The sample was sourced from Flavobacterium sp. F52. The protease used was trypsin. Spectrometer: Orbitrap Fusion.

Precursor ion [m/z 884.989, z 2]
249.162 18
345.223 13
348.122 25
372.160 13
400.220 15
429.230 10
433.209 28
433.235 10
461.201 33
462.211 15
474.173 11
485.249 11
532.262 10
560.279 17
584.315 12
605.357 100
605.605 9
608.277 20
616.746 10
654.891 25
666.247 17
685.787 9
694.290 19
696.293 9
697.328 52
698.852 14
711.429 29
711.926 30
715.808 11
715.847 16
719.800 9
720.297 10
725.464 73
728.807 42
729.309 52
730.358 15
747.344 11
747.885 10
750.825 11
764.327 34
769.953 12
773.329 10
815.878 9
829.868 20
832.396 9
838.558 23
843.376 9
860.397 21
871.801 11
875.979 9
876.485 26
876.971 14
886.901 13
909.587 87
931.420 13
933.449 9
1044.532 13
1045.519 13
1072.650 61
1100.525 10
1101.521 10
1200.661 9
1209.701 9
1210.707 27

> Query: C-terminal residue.
Arginine, R.

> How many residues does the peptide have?
Residues: 16.

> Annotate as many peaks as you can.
{"345.223": "y3", "725.464": "y7", "838.558": "y8", "909.587": "y9", "1072.650": "y10", "1209.701": "y11", "605.357": "y11^2", "654.891": "y12^2", "711.429": "y13^2", "348.122": "b3", "461.201": "b4", "560.279": "b5", "697.328": "b6", "860.397": "b7", "931.420": "b8", "1044.532": "b9", "433.209": "a4", "832.396": "a7", "875.979": "p-H2O^2", "876.485": "p-NH3^2", "429.230": "int(TDIV)", "485.249": "int(HYAL)", "711.926": "y13^2+i"}

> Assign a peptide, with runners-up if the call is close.
MTDIVHYALPLGILGR, very strong

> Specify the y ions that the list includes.
y3, y7, y8, y9, y10, y11, y12 and y13.